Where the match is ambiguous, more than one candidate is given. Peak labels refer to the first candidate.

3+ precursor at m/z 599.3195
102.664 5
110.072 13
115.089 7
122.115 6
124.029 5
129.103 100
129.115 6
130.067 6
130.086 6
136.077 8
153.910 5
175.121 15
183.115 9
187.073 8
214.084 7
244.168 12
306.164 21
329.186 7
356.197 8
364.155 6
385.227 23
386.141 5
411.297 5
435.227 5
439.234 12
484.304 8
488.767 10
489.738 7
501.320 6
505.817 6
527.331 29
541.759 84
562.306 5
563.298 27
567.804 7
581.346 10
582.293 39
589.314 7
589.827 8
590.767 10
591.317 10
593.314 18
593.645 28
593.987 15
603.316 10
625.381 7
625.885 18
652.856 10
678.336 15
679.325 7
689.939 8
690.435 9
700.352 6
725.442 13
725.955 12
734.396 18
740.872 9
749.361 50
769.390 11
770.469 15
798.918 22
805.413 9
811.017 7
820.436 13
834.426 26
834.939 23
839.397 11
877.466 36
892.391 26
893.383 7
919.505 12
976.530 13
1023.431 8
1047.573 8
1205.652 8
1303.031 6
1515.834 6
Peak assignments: [(175.121, "y1"), (435.227, "y3"), (563.298, "y4"), (678.336, "y5"), (749.361, "y6"), (877.466, "y7"), (439.234, "y7++"), (976.530, "y8"), (488.767, "y8++"), (567.804, "y10++"), (1205.652, "y11"), (603.316, "y11++"), (652.856, "y12++"), (734.396, "y13++"), (798.918, "y14++"), (834.426, "y15++"), (329.186, "b3"), (591.317, "b5"), (820.436, "b8"), (919.505, "b9"), (1047.573, "b10"), (183.115, "b2-NH3"), (593.314, "precursor-H2O+++"), (593.645, "precursor-NH3+++"), (364.155, "AEY internal"), (129.115, "R immonium"), (136.077, "Y immonium")]
Candidates:
1. KAEYVASAVKADQYPR 0.99
Mods: none | Molecular formula: C80H126N22O25 | Theoretical neutral mass: 1794.9264 Da | Error: +5.7 ppm | Cleavages seen: 13 of 15 | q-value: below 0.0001 | Source protein: Probable GTP-binding protein EngB (engB, A0A8S0WVA2) | Taxon: Acididesulfobacillus acetoxydans | Precursor neutral mass: 1794.937 Da | Residues the ladder does not order: S7-A8, Y14-P15

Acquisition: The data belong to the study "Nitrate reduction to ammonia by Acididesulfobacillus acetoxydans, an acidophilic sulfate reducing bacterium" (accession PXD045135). Source organism: Acididesulfobacillus acetoxydans. Sample details: strain: DSM 29876; material: cells; medium: anoxic basal medium with glycerol and yeast extract; time: mid-exponential phase; treatment: sulfate as electron acceptor (20 mM sulfate). The digesting enzyme was trypsin. Acquisition: HCD on Orbitrap Exploris 480.